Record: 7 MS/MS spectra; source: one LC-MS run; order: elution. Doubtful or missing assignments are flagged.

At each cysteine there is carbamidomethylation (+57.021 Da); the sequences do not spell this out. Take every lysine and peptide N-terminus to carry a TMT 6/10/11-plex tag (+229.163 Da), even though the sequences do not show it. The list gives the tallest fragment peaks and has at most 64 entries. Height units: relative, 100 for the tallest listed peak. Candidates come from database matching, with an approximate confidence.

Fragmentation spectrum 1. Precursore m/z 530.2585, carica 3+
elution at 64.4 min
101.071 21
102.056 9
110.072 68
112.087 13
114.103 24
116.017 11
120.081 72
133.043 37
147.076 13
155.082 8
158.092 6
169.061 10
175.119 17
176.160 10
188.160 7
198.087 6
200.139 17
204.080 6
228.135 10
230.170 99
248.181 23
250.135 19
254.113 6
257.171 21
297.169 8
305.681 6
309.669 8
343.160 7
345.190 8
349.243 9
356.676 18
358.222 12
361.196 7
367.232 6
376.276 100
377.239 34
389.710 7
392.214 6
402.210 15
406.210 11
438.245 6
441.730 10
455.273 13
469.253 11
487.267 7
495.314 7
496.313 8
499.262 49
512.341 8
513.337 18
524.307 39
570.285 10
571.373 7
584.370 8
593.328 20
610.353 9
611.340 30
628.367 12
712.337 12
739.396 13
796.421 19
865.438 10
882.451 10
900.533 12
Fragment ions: no assignments
Match: not identified

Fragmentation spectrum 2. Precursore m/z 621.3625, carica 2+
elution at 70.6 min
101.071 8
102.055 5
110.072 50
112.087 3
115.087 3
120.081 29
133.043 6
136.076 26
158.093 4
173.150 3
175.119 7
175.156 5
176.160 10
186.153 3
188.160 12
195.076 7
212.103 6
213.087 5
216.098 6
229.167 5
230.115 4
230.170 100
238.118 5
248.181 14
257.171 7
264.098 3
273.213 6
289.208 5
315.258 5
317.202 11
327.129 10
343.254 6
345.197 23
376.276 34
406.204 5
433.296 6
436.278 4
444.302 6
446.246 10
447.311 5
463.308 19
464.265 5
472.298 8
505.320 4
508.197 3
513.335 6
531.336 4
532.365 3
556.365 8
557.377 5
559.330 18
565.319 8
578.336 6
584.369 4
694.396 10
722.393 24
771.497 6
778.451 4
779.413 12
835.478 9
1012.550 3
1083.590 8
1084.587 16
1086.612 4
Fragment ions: 376.276 y1 +K, 463.308 y2 +S, 578.336 y3 +D, 778.451 y5 +TV, 317.202 b1 +S, 565.319 b3 +FT, 779.413 b5 +VD, 289.208 a1, 436.278 a2, 120.081 immonium F, 230.170 intact tag
Match: SFTVDSK, probability 99%
Calculated monoisotopic mass: 1240.7069 Da

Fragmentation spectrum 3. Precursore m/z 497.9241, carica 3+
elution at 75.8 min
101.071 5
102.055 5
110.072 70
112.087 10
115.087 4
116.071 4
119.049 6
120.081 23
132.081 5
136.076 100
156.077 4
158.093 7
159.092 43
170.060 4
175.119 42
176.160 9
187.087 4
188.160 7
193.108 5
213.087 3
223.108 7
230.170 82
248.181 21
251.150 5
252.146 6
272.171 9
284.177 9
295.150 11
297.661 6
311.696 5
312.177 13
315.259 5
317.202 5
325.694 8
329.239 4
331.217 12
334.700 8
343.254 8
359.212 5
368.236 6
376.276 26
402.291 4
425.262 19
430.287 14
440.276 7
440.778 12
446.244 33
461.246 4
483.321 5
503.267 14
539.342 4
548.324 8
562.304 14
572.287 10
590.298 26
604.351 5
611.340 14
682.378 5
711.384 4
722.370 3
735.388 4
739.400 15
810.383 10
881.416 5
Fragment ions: 175.119 y1 +R, 312.177 y2 +H, 425.262 y3 +L, 611.340 y4 +W, 682.378 y5 +A, 739.400 y6 +G, 331.217 b1 +T, 446.244 b2 +N[Deamidated], 503.267 b3 +G, 590.298 b4 +S, 810.383 b6 +YG, 881.416 b7 +A, 158.093 y1-17, 295.150 y2-17, 297.661 y4-17^2, 722.370 y6-17, 572.287 b4-18, 562.304 a4, 251.150 internal-LH, 110.072 immonium H, 112.087 immonium R-17, 136.076 immonium Y, 159.092 immonium W, 230.170 intact tag
Match: TN[Deamidated]GSYGAWLHR, probability 99%
Calculated monoisotopic mass: 1490.7469 Da

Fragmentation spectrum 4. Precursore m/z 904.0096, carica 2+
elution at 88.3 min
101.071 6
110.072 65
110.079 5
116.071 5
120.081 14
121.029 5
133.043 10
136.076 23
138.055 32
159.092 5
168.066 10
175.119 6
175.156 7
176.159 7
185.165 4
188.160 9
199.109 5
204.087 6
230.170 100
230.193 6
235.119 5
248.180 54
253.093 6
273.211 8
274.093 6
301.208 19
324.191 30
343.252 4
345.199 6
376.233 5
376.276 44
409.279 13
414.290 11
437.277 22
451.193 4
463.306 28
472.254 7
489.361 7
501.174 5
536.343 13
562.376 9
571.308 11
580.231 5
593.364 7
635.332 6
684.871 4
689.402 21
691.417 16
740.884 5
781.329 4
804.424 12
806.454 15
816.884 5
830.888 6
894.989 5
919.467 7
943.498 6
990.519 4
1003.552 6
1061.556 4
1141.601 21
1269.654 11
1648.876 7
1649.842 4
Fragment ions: 376.276 y1 +K, 489.361 y2 +L, 1003.552 y7, 301.208 b1 +A, 414.290 b2 +I, 919.467 b6, 990.519 b7 +A, 1061.556 b8 +A, 273.211 a1, 894.989 precursor-18^2, 101.071 immonium Q, 120.081 immonium F, 230.170 intact tag
Match: AIFQDDAAEQLK, probability 99%
Calculated monoisotopic mass: 1805.9929 Da

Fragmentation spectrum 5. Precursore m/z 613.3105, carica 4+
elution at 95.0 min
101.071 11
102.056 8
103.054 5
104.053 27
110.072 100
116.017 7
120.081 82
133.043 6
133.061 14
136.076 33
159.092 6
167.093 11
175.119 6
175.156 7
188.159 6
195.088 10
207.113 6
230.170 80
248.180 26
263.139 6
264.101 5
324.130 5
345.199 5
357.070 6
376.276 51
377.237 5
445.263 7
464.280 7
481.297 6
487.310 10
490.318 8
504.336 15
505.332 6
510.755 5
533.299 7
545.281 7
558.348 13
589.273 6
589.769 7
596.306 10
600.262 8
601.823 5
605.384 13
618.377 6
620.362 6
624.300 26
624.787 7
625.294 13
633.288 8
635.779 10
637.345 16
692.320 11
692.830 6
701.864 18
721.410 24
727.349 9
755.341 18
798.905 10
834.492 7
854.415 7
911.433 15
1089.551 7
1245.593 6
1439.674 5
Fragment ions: no assignments
Match: unknown

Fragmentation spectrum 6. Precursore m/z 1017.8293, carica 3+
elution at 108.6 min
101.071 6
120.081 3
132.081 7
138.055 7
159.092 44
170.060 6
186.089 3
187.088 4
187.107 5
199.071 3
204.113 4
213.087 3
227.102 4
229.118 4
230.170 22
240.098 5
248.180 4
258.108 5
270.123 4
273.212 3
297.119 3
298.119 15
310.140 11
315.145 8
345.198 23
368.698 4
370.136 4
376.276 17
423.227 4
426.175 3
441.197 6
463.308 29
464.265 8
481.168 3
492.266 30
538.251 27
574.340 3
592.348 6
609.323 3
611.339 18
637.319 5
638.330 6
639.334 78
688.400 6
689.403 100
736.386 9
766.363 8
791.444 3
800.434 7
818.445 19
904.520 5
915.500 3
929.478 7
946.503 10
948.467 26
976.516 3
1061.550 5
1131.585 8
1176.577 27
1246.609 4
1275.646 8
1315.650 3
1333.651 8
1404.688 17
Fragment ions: 376.276 y1 +K, 463.308 y2 +S, 592.348 y3 +E, 689.403 y4 +P, 818.445 y5 +E, 946.503 y6 +Q, 1131.585 y8 +GQ, 1246.609 y9 +N[Deamidated], 1333.651 y10 +S, 345.198 b1 +D, 492.266 b2 +F, 639.334 b3 +F, 736.386 b4 +P, 948.467 b6 +PD, 1061.550 b7 +I, 1176.577 b8 +D, 1275.646 b9 +V, 1404.688 b10 +E, 574.340 y3-18, 800.434 y5-18, 929.478 y6-17, 611.339 a3, 186.089 internal-GQ, 213.087 internal-PD, 227.102 internal-EP, 229.118 internal-DI, 240.098 internal-QE-18, 258.108 internal-QE, 310.140 internal-PPD, 315.145 internal-WQ, 441.197 internal-PDID, 538.251 internal-PPDID, 637.319 internal-PPDIDV, 101.071 immonium Q, 120.081 immonium F, 159.092 immonium W, 230.170 intact tag
Match: DFFPPDIDVEWQSN[Deamidated]GQQEPESK, probability 99%
Calculated monoisotopic mass: 3050.4551 Da

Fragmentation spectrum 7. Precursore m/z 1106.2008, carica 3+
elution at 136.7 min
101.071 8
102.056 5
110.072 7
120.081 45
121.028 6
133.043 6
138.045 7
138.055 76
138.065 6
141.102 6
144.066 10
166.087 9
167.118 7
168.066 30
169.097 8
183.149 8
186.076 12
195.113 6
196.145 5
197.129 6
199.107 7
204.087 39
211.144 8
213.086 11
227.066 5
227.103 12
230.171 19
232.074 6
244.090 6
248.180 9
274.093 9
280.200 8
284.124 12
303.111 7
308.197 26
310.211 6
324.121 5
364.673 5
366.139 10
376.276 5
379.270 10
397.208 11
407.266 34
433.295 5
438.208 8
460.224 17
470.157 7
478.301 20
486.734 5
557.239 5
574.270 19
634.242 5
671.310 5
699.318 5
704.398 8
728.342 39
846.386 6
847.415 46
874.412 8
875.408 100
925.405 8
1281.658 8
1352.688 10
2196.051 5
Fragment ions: 166.087 y1 +F, 460.224 b2 +DD, 574.270 b3 +N, 671.310 b4 +P, 728.342 b5 +G, 875.408 b6 +F, 1281.658 b10, 1352.688 b11 +A, 557.239 b3-17, 847.415 a6, 284.124 internal-PDA, 303.111 internal-CAA, 308.197 internal-PPL, 310.211 internal-PLV, 397.208 internal-VAPE, 407.266 internal-PPLV, 478.301 internal-PPLVA, 101.071 immonium Q, 102.056 immonium E, 120.081 immonium F, 133.043 immonium C(cam), 230.171 intact tag
Match: DDNPGFPPLVAPEPDALCAAFQDNEQLF, probability 90%
Calculated monoisotopic mass: 3315.5597 Da

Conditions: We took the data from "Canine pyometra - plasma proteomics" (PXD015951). Sample species: Canis lupus familiaris. Plasma proteome profiles of dogs with pyometra, a uterine inflammatory disease from secondary bacterial infection, were compared with clinically healthy dogs. Six healthy and six affected bitches were analysed with TMT sixplex labelling, with a pooled internal standard in each set. The sample: material: blood plasma. Protease used: trypsin. Spectra from Q Exactive Plus.